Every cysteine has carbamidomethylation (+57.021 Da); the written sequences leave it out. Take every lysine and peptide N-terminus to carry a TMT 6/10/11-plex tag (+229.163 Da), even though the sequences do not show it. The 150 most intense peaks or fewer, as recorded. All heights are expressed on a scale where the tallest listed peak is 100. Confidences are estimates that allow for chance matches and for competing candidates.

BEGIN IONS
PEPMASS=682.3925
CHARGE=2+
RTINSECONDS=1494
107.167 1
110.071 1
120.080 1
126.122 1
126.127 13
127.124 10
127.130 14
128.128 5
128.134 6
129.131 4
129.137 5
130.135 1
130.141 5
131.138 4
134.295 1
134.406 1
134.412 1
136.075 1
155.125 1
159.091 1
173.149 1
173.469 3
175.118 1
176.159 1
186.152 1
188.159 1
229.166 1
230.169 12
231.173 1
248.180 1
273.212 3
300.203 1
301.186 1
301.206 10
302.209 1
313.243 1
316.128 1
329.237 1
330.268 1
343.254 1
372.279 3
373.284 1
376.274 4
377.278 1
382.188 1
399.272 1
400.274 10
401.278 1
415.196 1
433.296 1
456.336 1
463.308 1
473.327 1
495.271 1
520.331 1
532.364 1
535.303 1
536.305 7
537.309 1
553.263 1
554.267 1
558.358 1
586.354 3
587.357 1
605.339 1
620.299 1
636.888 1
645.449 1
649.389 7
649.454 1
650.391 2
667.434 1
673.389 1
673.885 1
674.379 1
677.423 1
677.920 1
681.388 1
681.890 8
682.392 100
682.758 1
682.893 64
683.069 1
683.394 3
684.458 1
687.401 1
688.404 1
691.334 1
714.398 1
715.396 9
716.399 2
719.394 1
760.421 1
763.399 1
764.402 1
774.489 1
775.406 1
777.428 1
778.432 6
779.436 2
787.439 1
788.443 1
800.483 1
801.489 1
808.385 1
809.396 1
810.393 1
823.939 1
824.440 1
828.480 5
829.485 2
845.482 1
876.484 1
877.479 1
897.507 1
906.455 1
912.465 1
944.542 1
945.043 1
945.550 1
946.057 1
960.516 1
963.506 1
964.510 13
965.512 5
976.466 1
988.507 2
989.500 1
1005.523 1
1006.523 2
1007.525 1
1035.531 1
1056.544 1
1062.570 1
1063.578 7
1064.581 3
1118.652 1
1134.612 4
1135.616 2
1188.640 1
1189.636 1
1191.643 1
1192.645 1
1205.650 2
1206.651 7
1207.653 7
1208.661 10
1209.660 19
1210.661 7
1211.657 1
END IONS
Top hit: AVWEICK (near certain, 99%)
Mods: only the fixed ones
Chemical formula: C57[13C]8H104N12[15N]2O15S
Calculated mass: 1362.7735 Da
Mass error: -2.3 ppm
Share of listed intensity explained: 77%
Species: Chaetomium thermophilum
Annotation: 126.122 = reporter ion; 126.127 = reporter ion; 127.124 = reporter ion; 127.130 = reporter ion; 128.128 = reporter ion; 128.134 = reporter ion; 129.131 = reporter ion; 129.137 = reporter ion; 130.135 = reporter ion; 130.141 = reporter ion; 131.138 = reporter ion; 159.091 = imm W; 230.169 = whole tag; 231.173 = whole tag isotope; 273.212 = a1; 301.206 = b1; 302.209 = b1 isotope; 316.128 = int(WE); 372.279 = a2; 373.284 = a2 isotope; 376.274 = y1; 377.278 = y1 isotope; 400.274 = b2; 401.278 = b2 isotope; 415.196 = int(VWE); 536.305 = y2; 537.309 = y2 isotope; 558.358 = a3; 586.354 = b3; 587.357 = b3 isotope; 649.389 = y3; 650.391 = y3 isotope; 673.389 = parent-H2O++; 673.885 = parent-H2O++ isotope; 682.392 = parent++; 682.893 = parent++ isotope; 683.394 = parent++ 2nd isotope; 687.401 = a4; 688.404 = a4 isotope; 715.396 = b4; 716.399 = b4 isotope; 760.421 = y4-H2O; 778.432 = y4; 779.436 = y4 isotope; 800.483 = a5; 801.489 = a5 isotope; 828.480 = b5; 829.485 = b5 isotope; 960.516 = a6; 964.510 = y5; 965.512 = y5 isotope; 988.507 = b6; 1063.578 = y6; 1064.581 = y6 isotope

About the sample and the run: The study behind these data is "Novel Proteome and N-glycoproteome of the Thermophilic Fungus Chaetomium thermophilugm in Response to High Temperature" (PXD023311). The sample derives from Thermochaetoides thermophila. Sample details: strain: CGMCC 3.17990; material: mycelium; medium: CCM medium; time: 3 days growth; temperature: 30, 50 and 55 °C mixed in one TMT set; fraction: 13. Digestion: trypsin. Precursors were fragmented using HCD; instrument: Q Exactive Plus.